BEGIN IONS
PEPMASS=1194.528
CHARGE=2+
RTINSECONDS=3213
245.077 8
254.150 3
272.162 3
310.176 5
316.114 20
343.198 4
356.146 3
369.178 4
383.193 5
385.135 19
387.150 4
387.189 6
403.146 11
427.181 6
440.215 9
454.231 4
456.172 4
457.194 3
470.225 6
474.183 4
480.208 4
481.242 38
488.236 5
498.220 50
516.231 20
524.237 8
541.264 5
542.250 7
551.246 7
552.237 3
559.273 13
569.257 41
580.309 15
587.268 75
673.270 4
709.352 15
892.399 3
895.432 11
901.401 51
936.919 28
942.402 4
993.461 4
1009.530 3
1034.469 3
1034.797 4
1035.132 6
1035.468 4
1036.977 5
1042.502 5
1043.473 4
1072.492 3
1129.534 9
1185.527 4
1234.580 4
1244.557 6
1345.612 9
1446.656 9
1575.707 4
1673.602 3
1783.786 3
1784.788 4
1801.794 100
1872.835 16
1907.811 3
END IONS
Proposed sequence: DEASLAPEETTDSFWEVGNYK [99%]
Elemental formula: C105H150N24O40
Calculated mass: 2387.0441 Da
Explained intensity: 85%
From protein: Protein kinase C and casein kinase substrate in neurons protein 1 (PACSIN1, Q9BY11)
Measured neutral mass: 2387.041 Da
Residues whose order the peaks leave open: D1-E2, P7-E8, G18-N19, Y20-K21
Fragment ions: 245.077 = b2, 254.150 = internal-ASL-H2O, 272.162 = internal-ASL, 310.176 = y2, 316.114 = b3, 343.198 = internal-ASLA, 356.146 = internal-PEE, 385.135 = b4-H2O, 403.146 = b4, 427.181 = internal-APEE, 457.194 = internal-PEET, 481.242 = y4, 488.236 = a5, 498.220 = b5-H2O, 516.231 = b5, 559.273 = a6, 569.257 = b6-H2O, 580.309 = y5, 587.268 = b6, 673.270 = internal-PEETTD, 709.352 = y6, 892.399 = y15-H2O^2+, 895.432 = y7, 901.401 = y15^2+, 936.919 = y16^2+, 942.402 = b9, 993.461 = y17^2+, 1036.977 = y18^2+, 1042.502 = y8, 1072.492 = y19^2+, 1129.534 = y9, 1185.527 = precursor-H2O^2+, 1244.557 = y10, 1345.612 = y11, 1446.656 = y12, 1575.707 = y13, 1783.786 = y15-H2O, 1784.788 = y15-H2O iso1, 1801.794 = y15, 1872.835 = y16, 1907.811 = b17

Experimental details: The sample analysed here came from Homo sapiens. Ion dissociation was performed by HCD.